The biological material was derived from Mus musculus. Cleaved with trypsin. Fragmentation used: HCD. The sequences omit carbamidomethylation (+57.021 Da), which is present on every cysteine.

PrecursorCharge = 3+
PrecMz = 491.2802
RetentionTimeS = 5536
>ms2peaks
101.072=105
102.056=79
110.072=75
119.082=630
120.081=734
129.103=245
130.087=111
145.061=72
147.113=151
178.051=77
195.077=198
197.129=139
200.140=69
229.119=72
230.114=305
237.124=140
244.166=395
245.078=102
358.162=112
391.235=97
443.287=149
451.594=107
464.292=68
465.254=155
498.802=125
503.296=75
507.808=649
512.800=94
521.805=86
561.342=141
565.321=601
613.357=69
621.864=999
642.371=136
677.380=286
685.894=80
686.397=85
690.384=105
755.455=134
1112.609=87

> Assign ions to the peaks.
503.30 -> y4 | 443.29 -> y7++ | 507.81 -> y8++ | 565.32 -> y9++ | 621.86 -> y10++ | 685.89 -> y11++ | 230.11 -> b2 | 642.37 -> y5-NH3 | 755.46 -> y6-NH3 | 498.80 -> y8-H2O++ | 1112.61 -> y9-NH3 | 613.36 -> y10-NH3++ | 677.38 -> y11-NH3++ | 229.12 -> internal ID | 245.08 -> internal DE | 358.16 -> internal IDE | 101.07 -> Imm-Q | 102.06 -> Imm-E | 686.40 -> y11++ isotope

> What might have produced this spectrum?
TQIDELLRQRLS
Certainty: 99%

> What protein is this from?
TATA element modulatory factor (Tmf1, B9EKI3), residues 1080 to 1091.

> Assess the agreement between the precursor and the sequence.
Calculation gives m/z 491.2791, hence an error of +2.3 ppm.

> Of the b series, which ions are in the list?
b2.

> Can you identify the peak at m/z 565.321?
m/z 565.321: y9++, the last 9 residues (DELLRQRLS), charge 2+.